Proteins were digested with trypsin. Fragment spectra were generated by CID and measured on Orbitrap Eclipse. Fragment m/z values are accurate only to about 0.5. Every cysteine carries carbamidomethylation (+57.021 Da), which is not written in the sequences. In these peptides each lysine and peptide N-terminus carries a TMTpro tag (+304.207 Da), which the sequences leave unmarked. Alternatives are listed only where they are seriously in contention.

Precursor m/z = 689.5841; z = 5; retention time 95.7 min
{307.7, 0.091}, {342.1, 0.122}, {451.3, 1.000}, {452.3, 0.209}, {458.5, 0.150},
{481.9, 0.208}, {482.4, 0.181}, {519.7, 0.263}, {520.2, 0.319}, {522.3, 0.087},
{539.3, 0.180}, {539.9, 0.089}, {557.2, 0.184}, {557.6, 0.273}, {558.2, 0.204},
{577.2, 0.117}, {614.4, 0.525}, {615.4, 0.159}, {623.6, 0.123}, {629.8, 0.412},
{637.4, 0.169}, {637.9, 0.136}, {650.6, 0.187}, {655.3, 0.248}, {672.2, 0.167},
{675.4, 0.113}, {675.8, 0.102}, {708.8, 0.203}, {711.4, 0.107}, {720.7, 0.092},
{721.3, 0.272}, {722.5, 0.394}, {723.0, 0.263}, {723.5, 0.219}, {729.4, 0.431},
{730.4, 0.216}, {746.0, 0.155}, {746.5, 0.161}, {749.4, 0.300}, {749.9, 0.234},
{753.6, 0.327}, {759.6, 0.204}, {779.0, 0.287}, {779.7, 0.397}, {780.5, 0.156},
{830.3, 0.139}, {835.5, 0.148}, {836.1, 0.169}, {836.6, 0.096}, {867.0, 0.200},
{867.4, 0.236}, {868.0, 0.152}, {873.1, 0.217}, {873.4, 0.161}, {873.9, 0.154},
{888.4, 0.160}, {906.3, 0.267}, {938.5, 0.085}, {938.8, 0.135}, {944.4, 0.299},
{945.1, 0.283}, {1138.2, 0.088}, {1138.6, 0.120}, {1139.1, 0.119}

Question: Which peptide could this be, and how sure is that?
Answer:
1) KLNIPVVAILDTNCDPDEVDYK, 0.99

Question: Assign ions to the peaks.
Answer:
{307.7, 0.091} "?", {342.1, 0.122} "?", {451.3, 1.000} "y1", {452.3, 0.209} "y1 M+1", {458.5, 0.150} "?",
{481.9, 0.208} "?", {482.4, 0.181} "?", {519.7, 0.263} "?", {520.2, 0.319} "?", {522.3, 0.087} "?",
{539.3, 0.180} "?", {539.9, 0.089} "?", {557.2, 0.184} "?", {557.6, 0.273} "?", {558.2, 0.204} "?",
{577.2, 0.117} "?", {614.4, 0.525} "y2", {615.4, 0.159} "y2 M+1", {623.6, 0.123} "?", {629.8, 0.412} "?",
{637.4, 0.169} "b6(2+)", {637.9, 0.136} "?", {650.6, 0.187} "?", {655.3, 0.248} "?", {672.2, 0.167} "?",
{675.4, 0.113} "?", {675.8, 0.102} "?", {708.8, 0.203} "?", {711.4, 0.107} "y3-H2O", {720.7, 0.092} "?",
{721.3, 0.272} "?", {722.5, 0.394} "b8(2+)", {723.0, 0.263} "?", {723.5, 0.219} "?", {729.4, 0.431} "y3",
{730.4, 0.216} "y3 M+1", {746.0, 0.155} "?", {746.5, 0.161} "?", {749.4, 0.300} "?", {749.9, 0.234} "?",
{753.6, 0.327} "?", {759.6, 0.204} "?", {779.0, 0.287} "b9(2+)", {779.7, 0.397} "?", {780.5, 0.156} "?",
{830.3, 0.139} "y11(2+)", {835.5, 0.148} "b10(2+)", {836.1, 0.169} "?", {836.6, 0.096} "?", {867.0, 0.200} "?",
{867.4, 0.236} "?", {868.0, 0.152} "?", {873.1, 0.217} "?", {873.4, 0.161} "?", {873.9, 0.154} "?",
{888.4, 0.160} "?", {906.3, 0.267} "?", {938.5, 0.085} "?", {938.8, 0.135} "?", {944.4, 0.299} "?",
{945.1, 0.283} "?", {1138.2, 0.088} "b15(2+)", {1138.6, 0.120} "?", {1139.1, 0.119} "?"

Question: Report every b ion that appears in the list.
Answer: b6, b8, b9, b10 and b15.